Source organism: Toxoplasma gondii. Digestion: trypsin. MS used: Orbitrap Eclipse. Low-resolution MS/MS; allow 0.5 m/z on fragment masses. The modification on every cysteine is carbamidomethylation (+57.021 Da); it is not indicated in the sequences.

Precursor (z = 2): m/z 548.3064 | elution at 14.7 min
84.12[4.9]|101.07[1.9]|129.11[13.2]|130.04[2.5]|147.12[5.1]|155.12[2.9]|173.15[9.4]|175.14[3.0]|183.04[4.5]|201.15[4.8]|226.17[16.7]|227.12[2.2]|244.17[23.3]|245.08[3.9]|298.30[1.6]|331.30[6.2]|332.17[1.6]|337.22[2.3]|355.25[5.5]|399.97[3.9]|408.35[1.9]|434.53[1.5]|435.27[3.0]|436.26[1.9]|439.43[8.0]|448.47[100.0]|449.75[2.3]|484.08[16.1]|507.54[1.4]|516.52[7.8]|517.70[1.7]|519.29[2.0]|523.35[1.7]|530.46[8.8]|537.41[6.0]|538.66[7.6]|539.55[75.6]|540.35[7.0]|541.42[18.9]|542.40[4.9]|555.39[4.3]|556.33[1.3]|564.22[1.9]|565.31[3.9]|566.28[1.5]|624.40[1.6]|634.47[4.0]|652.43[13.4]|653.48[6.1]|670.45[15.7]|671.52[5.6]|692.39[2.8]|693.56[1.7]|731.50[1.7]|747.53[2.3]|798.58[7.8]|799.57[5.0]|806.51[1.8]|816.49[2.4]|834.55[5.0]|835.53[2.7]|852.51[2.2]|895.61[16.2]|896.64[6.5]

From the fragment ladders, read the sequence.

A precursor at m/z 548.3064 with charge 2+ means a neutral mass of 1094.598 Da.

From the C-terminus, the y series, with water plus one proton (19.018) as its origin:
y1 147.12: +128.10 = K/Q
y2 244.17: +97.05 = P
y3 331.30: +87.13 = S
y5 541.42: +210.12 = possibly L/I + P (order not shown)
y6 670.45: +129.03 = E
y7 798.58: +128.13 = K/Q
y8 895.61: +97.03 = P
Subtracting the last y ion from MH+: 200.00 = possibly A + E, or L/I + S, or T + V (order not shown)

b ions: N-terminus first, starting mass one proton (1.007):
b2 201.15: +200.14 = possibly A + E, or L/I + S, or T + V (order not shown)
b 555.39: +354.24 = an open gap
b 652.43: +97.04 = P
b 852.51: +200.08 = possibly A + E, or L/I + S, or T + V (order not shown)
Going from the last b ion to the whole peptide (MH+ minus water): 225.08 = possibly K/Q + P (order not shown)

Between the cleavages of b 652.43 and y 331.30, by the precursor mass: 112.88 = L/I

That gives [gap 200.14]P(K/Q)EPLSP(K/Q); these steps do not settle the rest. I and L are not distinguished.

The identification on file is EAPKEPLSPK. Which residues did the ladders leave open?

200.14 = EA (calculated 200.080)
Total: 1094.597 Da calculated, 1094.598 Da from the precursor.

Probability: 0.99
Fragment matches: {"129.11": "y1-H2O", "147.12": "y1", "173.15": "a2", "201.15": "b2", "226.17": "y2-H2O", "244.17": "y2", "331.30": "y3", "399.97": "y7++", "408.35": "b4-H2O", "448.47": "y8++", "484.08": "y9++", "537.41": "b5-H2O", "539.55": "precursor-H2O++", "541.42": "y5", "542.40": "y5 iso1", "555.39": "b5", "556.33": "b5 iso1", "634.47": "b6-H2O", "652.43": "b6", "670.45": "y6", "671.52": "y6 iso1", "747.53": "b7-H2O", "798.58": "y7", "799.57": "y7 iso1", "834.55": "b8-H2O", "852.51": "b8", "895.61": "y8", "896.64": "y8 iso1"}